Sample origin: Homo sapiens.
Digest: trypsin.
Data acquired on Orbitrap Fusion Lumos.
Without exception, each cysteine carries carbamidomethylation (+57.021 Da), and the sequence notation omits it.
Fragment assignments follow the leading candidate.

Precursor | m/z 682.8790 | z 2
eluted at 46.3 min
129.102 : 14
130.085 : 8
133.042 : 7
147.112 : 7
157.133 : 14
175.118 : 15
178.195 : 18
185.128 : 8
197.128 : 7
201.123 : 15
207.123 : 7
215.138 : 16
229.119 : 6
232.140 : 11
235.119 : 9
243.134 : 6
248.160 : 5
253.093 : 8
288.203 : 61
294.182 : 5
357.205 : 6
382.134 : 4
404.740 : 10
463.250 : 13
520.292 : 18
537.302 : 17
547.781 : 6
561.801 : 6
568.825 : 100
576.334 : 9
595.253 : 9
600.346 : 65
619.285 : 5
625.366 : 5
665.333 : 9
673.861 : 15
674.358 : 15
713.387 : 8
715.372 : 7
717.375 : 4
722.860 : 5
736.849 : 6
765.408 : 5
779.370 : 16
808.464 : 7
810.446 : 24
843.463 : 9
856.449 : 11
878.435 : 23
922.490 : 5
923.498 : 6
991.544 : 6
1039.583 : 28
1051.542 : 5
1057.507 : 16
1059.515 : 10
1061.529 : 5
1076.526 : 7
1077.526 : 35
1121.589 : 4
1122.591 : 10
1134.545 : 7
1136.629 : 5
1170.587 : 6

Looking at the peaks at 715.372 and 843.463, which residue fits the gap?
The gap amounts to 128.091; the matching residue is lysine (K) at residue mass 128.095.

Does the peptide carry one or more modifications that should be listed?
No reportable modification.

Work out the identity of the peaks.
175.118 = y(1) +R, 600.346 = y(6), 715.372 = y(7) +D, 843.463 = y(8) +K, 1039.583 = y(10) +PV, 520.292 = y(10)++, 1136.629 = y(11) +P, 568.825 = y(11)++, 625.366 = y(12)++ +L, 229.119 = b(2) +DL, 765.408 = b(7), 463.250 = y(9)-NH3++, 201.123 = a(2), 674.358 = precursor-NH3++, 294.182 = internal PPV, 537.302 = internal PPVKD

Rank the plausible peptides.
DLPPVKDPGALSR
Match probability: 0.99

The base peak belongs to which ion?
m/z 568.825: y(11)++, the last 11 residues (PPVKDPGALSR), charge 2+.

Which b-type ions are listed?
b2 and b7.